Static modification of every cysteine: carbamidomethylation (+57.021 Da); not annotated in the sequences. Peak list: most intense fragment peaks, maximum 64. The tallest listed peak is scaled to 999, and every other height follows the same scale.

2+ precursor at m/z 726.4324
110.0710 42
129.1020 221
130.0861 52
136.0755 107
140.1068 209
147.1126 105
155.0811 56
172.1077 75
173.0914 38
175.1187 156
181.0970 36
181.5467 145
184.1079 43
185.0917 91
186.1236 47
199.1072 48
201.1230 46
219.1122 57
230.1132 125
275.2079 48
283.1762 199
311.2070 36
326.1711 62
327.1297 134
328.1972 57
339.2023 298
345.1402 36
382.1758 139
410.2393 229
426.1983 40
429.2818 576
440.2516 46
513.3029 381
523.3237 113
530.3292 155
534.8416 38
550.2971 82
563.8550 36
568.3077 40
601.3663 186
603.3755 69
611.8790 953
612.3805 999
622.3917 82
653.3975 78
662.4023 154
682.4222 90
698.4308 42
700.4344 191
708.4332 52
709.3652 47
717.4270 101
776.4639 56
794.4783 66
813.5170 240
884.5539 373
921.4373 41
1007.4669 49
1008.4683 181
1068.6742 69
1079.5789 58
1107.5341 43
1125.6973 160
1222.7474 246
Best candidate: GATPGK(+56.03)ALVATPGKK (90%)
PTMs: propionylation on K6
Matched intensity: 76%
Bond coverage: 12 of 14
From protein: Nucleolin (NCL, P19338)
Organism: Homo sapiens
Fragment matches: 129.10 y1-18, 130.09 y1-17, 147.11 y1, 155.08 PG internal, 173.09 AT internal, 181.10 TP-18 internal, 186.12 GK internal, 199.11 TP internal, 230.11 b3, 275.21 y2, 283.18 PGK internal, 339.20 PGK(+56.03) internal, 410.24 PGK(+56.03)A internal, 429.28 y4, 440.25 TPGK(+56.03) internal, 513.30 y5-17, 523.32 PGK(+56.03)AL internal, 530.33 y5, 534.84 y10^2+, 550.30 b6-18, 568.31 b6, 601.37 y6, 611.88 y12^2+, 612.38 y12^2+ M+1, 622.39 PGK(+56.03)ALV internal, 653.40 y13-18^2+, 662.40 y13^2+, 682.42 y7-18, 700.43 y7, 717.43 precursor-18^2+, 813.52 y8, 884.55 y9, 1068.67 y10, 1125.70 y11, 1222.75 y12

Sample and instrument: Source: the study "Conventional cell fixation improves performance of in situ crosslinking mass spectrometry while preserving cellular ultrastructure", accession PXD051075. Species listed for the study: Escherichia coli and Homo sapiens. The digesting enzyme was trypsin. The spectra come from Orbitrap Eclipse, and fragmentation was by HCD.